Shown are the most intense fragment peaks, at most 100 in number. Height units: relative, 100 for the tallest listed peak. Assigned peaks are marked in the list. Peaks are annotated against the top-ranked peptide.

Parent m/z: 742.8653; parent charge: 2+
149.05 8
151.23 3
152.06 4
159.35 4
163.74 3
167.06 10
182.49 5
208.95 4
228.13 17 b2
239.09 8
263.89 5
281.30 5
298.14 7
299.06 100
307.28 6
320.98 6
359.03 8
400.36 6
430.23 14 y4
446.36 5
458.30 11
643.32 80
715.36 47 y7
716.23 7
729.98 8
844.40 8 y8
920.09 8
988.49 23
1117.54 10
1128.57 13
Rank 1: VQENAVEPSTPDAK
ID confidence: 0.90
Other contenders: n/a
PTMs: none | Calculated monoisotopic mass: 1483.7155 Da | Intensity explained: 19% | Bonds covered: 4 of 13 | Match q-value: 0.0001 | Protein match: DNA replication factor Cdt1 (Cdt1, Q8R4E9) | Protein positions: 156-169 | Taxon: Mus musculus | Neutral mass: 1483.716 Da | Order not fixed by the main ion series: V1-Q2, E3-V6, P8-T10, P11-K14

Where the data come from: The origin of the sample is Mus musculus. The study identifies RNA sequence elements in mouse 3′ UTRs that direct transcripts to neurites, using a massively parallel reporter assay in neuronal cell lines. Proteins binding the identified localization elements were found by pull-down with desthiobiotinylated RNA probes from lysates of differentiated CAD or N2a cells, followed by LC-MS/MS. Sample details: material: RNA pull-down eluate from differentiated neuronal cell lysate; extract: desthiobiotinylated RNA affinity purification. The digest was prepared with trypsin. The data come from Q Exactive HF. Where isotope peaks gave a fragment's charge, it was converted to its singly charged m/z.